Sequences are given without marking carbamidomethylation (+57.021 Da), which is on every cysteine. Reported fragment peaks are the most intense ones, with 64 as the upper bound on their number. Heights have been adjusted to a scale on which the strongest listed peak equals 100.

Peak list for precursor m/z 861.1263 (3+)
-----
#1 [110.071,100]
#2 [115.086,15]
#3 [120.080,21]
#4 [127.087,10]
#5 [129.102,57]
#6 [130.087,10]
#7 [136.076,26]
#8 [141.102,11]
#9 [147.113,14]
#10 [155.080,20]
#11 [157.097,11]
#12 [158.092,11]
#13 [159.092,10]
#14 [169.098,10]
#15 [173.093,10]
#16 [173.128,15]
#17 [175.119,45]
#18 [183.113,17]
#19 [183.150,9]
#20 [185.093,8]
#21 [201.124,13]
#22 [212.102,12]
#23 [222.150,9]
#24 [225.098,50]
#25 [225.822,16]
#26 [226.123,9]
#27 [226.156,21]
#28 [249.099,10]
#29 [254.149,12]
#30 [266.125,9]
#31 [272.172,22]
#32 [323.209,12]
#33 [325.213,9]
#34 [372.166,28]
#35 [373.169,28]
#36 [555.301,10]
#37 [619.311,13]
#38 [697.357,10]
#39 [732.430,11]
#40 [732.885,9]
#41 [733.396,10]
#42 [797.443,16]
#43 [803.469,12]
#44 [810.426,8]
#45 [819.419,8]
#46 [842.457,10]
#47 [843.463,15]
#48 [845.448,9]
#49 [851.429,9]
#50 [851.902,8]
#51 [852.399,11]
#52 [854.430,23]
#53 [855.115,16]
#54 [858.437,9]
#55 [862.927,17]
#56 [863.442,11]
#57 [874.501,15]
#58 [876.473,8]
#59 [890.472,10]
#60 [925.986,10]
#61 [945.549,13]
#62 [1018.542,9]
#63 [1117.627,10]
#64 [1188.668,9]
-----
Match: K[Carbamyl]KVEHEISEGNVATAAAAALASAATK
Assignment confidence: very low
Next best: none in contention
Measured neutral mass: 2580.357 Da
Peak identities:
immonium H 110.071
y1-H2O+ 129.102
y1-NH3+ 130.087
y1+ 147.113
b12++ 697.357
y8+ 732.430
b13++ 732.885
y9+ 803.469
b16-H2O++ 845.448
b16++ 854.430
parent-H2O+++ 855.115
y10+ 874.501
b7-NH3+ 890.472
y11+ 945.549
y22-H2O++ 1018.542
y13+ 1117.627
y14+ 1188.668

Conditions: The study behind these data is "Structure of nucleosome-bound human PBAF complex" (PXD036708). Material from Homo sapiens was analysed. Sample details: strain: Expi293F; material: purified recombinant PBAF complex bound to acetylated nucleosome; treatment: DSS cross-linking with ADP-BeF3. Protein cleavage by trypsin. Tandem mass spectra were obtained on Q Exactive by means of HCD fragmentation.